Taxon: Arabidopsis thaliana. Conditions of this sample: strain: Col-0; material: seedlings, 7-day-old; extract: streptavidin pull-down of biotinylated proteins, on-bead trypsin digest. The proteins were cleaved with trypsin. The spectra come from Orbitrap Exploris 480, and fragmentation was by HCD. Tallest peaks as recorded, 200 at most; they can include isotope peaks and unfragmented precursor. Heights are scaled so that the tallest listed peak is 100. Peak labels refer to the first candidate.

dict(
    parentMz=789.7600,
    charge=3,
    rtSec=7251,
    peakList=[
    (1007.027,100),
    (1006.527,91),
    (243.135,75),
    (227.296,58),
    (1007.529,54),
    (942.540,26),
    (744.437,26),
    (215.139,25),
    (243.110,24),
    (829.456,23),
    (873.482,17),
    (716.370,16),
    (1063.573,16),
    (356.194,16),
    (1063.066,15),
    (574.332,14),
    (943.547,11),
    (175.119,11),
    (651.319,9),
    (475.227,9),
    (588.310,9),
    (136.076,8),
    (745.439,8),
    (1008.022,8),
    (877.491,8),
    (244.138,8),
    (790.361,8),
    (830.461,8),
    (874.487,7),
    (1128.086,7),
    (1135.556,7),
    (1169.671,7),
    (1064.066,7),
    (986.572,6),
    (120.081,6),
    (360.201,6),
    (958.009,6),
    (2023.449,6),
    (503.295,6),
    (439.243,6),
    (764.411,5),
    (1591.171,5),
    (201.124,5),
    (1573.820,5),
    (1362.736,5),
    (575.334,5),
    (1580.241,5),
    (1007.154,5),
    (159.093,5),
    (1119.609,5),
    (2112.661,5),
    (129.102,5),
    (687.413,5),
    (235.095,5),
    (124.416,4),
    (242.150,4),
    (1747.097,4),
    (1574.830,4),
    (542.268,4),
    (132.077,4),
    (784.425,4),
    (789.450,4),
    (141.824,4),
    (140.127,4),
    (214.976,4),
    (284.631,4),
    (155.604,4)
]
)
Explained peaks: 175.119 y1, 503.295 y4, 574.332 y5, 687.413 y6, 744.437 y7, 873.482 y8, 986.572 y9, 1135.556 y10, 1573.820 y14, 958.009 y17++, 1063.066 y19++, 243.135 b2, 1006.527 b9, 1119.609 b10, 215.139 a2, 201.124 internal SL, 242.150 internal GLA, 439.243 internal PANR, 651.319 internal PANRPD, 244.138 b2 iso1, 575.334 y5 iso1, 745.439 y7 iso1, 874.487 y8 iso1, 1007.529 b9 iso1, 1063.573 y19++ iso1, 1064.066 y19++ iso2, 1574.830 y14 iso1
Call: IEIPANRPDLLC[Methylthio]LEGLAQSLR
Match probability: 90%
PTMs: methylthio (MMTS) blocking on C12
Precursor error: +5.5 ppm
Explained intensity: 50%
Observed mass: 2366.258 Da
Residues the ladder does not order: I1-E2, I3-P4, A5-R7, P8-D9, Q18-L20